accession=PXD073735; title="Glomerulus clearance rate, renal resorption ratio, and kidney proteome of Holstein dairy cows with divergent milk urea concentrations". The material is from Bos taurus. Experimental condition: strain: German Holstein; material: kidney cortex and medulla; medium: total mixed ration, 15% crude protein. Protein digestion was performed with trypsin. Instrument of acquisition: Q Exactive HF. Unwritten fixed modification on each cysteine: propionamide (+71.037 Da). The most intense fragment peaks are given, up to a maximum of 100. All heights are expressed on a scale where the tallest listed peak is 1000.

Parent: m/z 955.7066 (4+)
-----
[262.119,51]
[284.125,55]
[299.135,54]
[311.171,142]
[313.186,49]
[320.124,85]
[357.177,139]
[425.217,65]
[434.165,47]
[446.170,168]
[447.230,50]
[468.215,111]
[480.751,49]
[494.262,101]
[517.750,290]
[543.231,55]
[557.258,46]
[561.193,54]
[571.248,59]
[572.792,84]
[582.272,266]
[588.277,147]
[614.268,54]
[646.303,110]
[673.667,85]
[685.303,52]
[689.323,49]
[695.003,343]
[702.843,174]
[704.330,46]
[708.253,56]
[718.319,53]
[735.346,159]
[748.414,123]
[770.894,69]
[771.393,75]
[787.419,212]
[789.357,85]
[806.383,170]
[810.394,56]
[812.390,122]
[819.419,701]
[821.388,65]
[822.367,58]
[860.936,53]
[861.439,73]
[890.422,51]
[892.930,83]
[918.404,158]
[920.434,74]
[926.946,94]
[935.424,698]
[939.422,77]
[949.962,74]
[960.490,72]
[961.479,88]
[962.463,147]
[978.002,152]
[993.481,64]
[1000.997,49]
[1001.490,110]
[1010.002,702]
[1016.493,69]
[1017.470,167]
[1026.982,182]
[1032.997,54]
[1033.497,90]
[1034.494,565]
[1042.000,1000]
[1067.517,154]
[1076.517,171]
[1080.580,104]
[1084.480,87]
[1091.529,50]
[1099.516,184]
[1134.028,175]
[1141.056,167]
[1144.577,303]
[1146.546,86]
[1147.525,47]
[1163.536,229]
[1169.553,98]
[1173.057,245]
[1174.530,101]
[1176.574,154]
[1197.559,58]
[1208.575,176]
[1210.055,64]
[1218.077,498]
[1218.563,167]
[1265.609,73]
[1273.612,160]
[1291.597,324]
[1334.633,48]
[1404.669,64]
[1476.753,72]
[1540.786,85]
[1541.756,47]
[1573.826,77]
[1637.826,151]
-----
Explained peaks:
y19^2	1042.000
y19-64^2	1010.002
y15^2	819.419
b8	935.424
b9	1034.494
y19^3	695.003
b11	1291.597
y10	1144.577
y21^2	1173.057
b10	1163.536
y15-64^2	787.419
y20^2	1099.516
y22^2	1208.575
b7	806.383
internal PSNM(+15.99)	446.170
b9-17	1017.470
y21-64^2	1141.056
y11	1273.612
b6	735.346
b8-17	918.404
y22-64^2	1176.574
y20-64^2	1067.517
y15	1637.826
b5	588.277
y26^3	962.463
b3	311.171
internal VEQ	357.177
y6	748.414
y10-64	1080.580
internal PPGIE	494.262
y19-17^2	1033.497
y18-64^2	961.479
b7-17	789.357
y14	1540.786
y10^2	572.792
y16^2	892.930
y15-64	1573.826
y14^2 isotope	771.393
y17^2	949.962
y16-64^2 isotope	861.439
y8	960.490
b9-18	1016.493
y14^2	770.894
b4	425.217
y18^2	993.481
b12	1404.669
b5-17	571.248
y19-18^2	1032.997
internal PSN	299.135
y16-64^2	860.936
b6-17	718.319
internal QLA	313.186
y8^2	480.751
Call: NPVNYFAEVEQLAFDPSNM(+15.99)PPGIEPSPDKM(+15.99)LQGR
Probability correct: 0.95
Modifications: oxidation on M19 and oxidation on M30
Formula: C168H255N43O55S2
Precursor mass error: +1.4 ppm
Backbone bonds with an ion: 22 of 33
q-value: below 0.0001
Protein match: Catalase (CAT, P00432)
Order not fixed by the main ion series: N1-V3, P21-I23, P25-S26, P27-D28, K29-R34